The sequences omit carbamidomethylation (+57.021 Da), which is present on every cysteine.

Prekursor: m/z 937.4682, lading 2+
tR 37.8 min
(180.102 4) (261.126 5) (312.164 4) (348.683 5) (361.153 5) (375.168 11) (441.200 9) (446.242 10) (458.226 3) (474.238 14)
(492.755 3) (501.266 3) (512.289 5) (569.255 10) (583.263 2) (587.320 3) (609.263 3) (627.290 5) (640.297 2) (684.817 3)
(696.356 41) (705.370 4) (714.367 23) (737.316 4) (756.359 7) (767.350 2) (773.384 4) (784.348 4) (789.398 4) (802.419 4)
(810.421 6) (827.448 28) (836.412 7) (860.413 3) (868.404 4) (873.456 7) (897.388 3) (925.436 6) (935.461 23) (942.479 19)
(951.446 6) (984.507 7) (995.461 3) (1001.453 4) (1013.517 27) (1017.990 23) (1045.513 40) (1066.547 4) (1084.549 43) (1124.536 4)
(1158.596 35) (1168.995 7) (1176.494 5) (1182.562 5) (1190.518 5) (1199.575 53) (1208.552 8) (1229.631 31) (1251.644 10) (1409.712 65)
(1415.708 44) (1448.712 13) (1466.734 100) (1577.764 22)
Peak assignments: 501.266 -> y4, 802.419 -> y7 +STI, 873.456 -> y8 +A, 1045.513 -> y10 +GD, 1158.596 -> y11 +L, 1229.631 -> y12 +A, 1415.708 -> y13 +W, 1001.453 -> b11, 441.200 -> b6-H2O, 627.290 -> b7-H2O
Likeliest peptide: GSGGSIWALGDASTIEQPK
Assignment confidence: 90%
Formula: C81H128N22O29; Precursor mass error: +0.0 ppm; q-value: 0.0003; Observed mass: 1872.922 Da; Residues the ladder does not order: G1-I6, G10-D11, S13-I15, E16-K19

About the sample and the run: Sample organism: Polytomella sp. SAG 198.80. Sample details: strain: SAG 198.80; material: cells; medium: HBP medium with butyrate (1 gC/L); time: exponential growth phase. Digest: trypsin. The spectra were recorded on Q Exactive HF.